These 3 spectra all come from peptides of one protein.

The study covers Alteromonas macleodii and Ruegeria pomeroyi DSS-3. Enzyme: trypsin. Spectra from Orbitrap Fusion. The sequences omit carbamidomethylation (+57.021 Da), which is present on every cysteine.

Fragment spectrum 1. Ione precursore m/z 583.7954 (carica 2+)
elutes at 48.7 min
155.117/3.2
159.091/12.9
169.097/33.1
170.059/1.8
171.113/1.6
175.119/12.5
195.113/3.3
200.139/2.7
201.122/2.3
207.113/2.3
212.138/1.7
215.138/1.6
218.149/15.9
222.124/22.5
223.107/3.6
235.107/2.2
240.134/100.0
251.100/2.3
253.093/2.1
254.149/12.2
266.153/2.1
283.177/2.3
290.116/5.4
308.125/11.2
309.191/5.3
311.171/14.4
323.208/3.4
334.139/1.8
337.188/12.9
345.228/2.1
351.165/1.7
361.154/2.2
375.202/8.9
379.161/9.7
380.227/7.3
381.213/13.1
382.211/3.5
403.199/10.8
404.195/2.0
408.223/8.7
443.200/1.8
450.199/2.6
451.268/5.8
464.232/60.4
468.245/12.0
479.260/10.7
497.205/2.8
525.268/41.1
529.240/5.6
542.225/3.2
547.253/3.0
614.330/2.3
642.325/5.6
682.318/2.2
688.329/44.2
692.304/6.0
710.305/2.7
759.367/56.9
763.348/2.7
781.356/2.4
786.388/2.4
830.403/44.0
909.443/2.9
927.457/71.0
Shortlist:
* (-17.03)-QKPAAYGSYAK: firm, 99%
Peak identities: int(PA) 169.097; y2-H2O 200.139; y2-NH3 201.122; int(AY-CO) 207.113; a2 212.138; y2 218.149; b2-H2O 222.124; b2-NH3 223.107; int(AY) 235.107; b2 240.134; int(SY) 251.100; int(YGS-H2O) 290.116; int(YGS) 308.125; a3 309.191; b3 337.188; int(AYGS) 379.161; a4 380.227; y3 381.213; int(PAAY) 403.199; b4 408.223; a5 451.268; y9^2+ 464.232; y4 468.245; b5 479.260; y5 525.268; int(PAAYGS) 547.253; a6 614.330; b6 642.325; b7-NH3 682.318; y6 688.329; y7 759.367; y8 830.403; y9-H2O 909.443; y9 927.457

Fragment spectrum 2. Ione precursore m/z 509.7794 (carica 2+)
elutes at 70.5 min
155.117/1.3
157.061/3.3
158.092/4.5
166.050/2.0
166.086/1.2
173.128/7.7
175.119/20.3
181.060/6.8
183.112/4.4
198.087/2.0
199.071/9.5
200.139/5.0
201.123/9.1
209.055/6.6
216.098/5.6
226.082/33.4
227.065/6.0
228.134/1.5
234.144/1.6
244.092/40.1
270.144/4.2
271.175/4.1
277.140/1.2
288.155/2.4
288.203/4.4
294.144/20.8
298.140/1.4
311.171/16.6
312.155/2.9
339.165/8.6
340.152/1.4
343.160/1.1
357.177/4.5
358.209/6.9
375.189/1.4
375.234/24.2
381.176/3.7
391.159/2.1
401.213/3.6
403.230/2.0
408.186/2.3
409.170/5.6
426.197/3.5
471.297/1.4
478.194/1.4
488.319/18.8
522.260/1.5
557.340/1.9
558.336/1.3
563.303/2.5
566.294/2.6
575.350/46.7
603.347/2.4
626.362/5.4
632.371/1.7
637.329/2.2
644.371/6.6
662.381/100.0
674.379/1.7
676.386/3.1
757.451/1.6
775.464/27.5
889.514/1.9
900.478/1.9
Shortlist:
* ENISSISLR: firm, 99%
Peak identities: y1-NH3 158.092; int(IS-CO) 173.128; y1 175.119; int(IS-H2O) 183.112; int(NI-CO) 200.139; int(IS) 201.123; a2 216.098; b2-H2O 226.082; b2-NH3 227.065; int(NI) 228.134; b2 244.092; int(ISS-H2O) 270.144; y2-NH3 271.175; int(ISS) 288.155; y2 288.203; b3-H2O 339.165; b3-NH3 340.152; b3 357.177; y3-NH3 358.209; int(SSIS) 375.189; y3 375.234; b4-H2O 426.197; y4 488.319; y5-H2O 557.340; y5 575.350; y6-H2O 644.371; y6 662.381; y7-H2O 757.451; y7 775.464; y8 889.514

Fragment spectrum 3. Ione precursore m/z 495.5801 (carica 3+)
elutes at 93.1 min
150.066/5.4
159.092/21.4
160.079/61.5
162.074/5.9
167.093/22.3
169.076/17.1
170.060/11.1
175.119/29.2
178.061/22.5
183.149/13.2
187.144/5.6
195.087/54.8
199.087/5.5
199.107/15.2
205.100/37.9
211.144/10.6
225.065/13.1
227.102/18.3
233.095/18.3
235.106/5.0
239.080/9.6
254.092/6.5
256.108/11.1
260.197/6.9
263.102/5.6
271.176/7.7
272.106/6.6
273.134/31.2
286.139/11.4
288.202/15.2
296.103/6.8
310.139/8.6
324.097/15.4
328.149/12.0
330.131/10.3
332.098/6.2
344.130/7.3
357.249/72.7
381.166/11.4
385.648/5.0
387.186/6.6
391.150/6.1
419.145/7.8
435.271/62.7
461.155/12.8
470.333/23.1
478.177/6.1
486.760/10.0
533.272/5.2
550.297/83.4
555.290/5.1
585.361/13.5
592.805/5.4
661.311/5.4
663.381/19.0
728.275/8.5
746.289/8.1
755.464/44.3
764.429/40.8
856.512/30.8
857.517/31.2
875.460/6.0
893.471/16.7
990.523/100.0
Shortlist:
* NWGHPETIDFIR: firm, 99%
Peak identities: imm W 159.092; y1 175.119; y2-NH3 271.176; a2 273.134; y2 288.202; int(PET-H2O) 310.139; int(PET) 328.149; int(WGH) 381.166; y3 435.271; b4-NH3 478.177; y8-H2O^2+ 486.760; y4-NH3 533.272; y4 550.297; y9-H2O^2+ 555.290; y10^2+ 592.805; y5 663.381; y6 764.429; y7-H2O 875.460; y7 893.471; y8 990.523
Likely also present: MTGLDLPIK, charge 2, m/z 494.28; its peaks: b2 233.095; y2 260.197; y3 357.249; y4 470.333; y5 585.361; y7 755.464; y8 856.512

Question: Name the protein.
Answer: Murein endopeptidase (mepA, Q5LWS6, Ruegeria pomeroyi).

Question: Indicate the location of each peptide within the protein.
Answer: QKPAAYGSYAK (41-51), NWGHPETIDFIR (77-88), ENISSISLR (147-155).

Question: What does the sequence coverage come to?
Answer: The coverage comes to 32 of 293 residues, or 11%.